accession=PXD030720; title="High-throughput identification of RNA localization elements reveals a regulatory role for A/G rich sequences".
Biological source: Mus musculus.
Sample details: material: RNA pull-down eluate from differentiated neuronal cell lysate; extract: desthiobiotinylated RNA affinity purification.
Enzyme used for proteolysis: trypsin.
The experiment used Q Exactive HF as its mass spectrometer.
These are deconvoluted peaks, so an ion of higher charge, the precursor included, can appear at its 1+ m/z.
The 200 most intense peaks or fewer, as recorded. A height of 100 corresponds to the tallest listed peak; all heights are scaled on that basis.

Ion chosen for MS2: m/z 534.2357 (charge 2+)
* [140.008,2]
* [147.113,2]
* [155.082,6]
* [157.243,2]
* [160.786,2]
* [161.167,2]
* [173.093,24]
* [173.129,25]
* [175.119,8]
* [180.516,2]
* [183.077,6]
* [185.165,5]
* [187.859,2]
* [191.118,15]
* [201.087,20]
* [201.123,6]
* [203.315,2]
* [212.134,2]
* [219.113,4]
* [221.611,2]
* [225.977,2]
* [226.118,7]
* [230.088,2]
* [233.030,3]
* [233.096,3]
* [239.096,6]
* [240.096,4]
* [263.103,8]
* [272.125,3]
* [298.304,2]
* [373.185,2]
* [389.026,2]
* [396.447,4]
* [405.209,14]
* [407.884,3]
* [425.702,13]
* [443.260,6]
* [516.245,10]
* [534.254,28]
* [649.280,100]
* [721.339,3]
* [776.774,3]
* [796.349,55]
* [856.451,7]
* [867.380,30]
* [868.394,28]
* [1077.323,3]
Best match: EAAFDETER
Match probability: 99%
PTMs: none
Chemical formula: C44H66N12O19
Theoretical neutral mass: 1066.4567 Da
Precursor mass error: +0.1 ppm
Cleavages seen: 5 of 8
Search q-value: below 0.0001
Source protein: Antiviral innate immune response receptor RIG-I (Rigi, Q6Q899)
Protein positions: 577-585
Labelled peaks:
  173.093 a(2)
  175.119 y(1)
  183.077 b(2)-H2O
  191.118 internal AF-CO
  201.087 b(2)
  219.113 internal AF
  263.103 internal FD
  272.125 b(3)
  405.209 y(3)
  516.245 y(4)-H2O
  649.280 y(5)
  796.349 y(6)
  867.380 y(7)